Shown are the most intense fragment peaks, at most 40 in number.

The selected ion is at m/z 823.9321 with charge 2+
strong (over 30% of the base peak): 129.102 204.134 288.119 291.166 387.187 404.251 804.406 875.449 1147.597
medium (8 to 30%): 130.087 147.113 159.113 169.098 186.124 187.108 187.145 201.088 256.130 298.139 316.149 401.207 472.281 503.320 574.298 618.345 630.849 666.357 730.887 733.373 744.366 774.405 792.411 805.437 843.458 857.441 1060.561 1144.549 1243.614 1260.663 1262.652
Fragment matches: 129.102 -> y1-18, 130.087 -> y1-17, 147.113 -> y1, 159.113 -> a2, 169.098 -> b2-18, 186.124 -> y2-18, 187.108 -> b2, 201.088 -> EA internal, 204.134 -> y2, 288.119 -> SEA internal, 291.166 -> y3, 298.139 -> b3-18, 316.149 -> b3, 387.187 -> b4, 404.251 -> y4, 503.320 -> y5, 574.298 -> y11^2+, 618.345 -> y6, 630.849 -> y12^2+, 666.357 -> y13^2+, 730.887 -> y14^2+, 733.373 -> y7, 774.405 -> y15^2+, 804.406 -> y8, 843.458 -> b8, 857.441 -> y9-18, 875.449 -> y9, 1060.561 -> y10, 1144.549 -> b11, 1147.597 -> y11, 1243.614 -> b12, 1260.663 -> y12
Best candidate: VSEAISK[Carbamidomethyl]AADDVISGK
Confidence in the match: good
Molecular formula: C69H119N19O27; Theoretical neutral mass: 1645.8523 Da; Precursor error: -1.6 ppm; Intensity explained: 90%; Bonds covered: 15 of 15

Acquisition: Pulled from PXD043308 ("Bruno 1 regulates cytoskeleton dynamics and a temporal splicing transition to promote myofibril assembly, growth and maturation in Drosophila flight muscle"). Sample: Drosophila melanogaster. Protein digestion was performed with trypsin. Acquisition details: instrument Q Exactive HF, fragmentation HCD.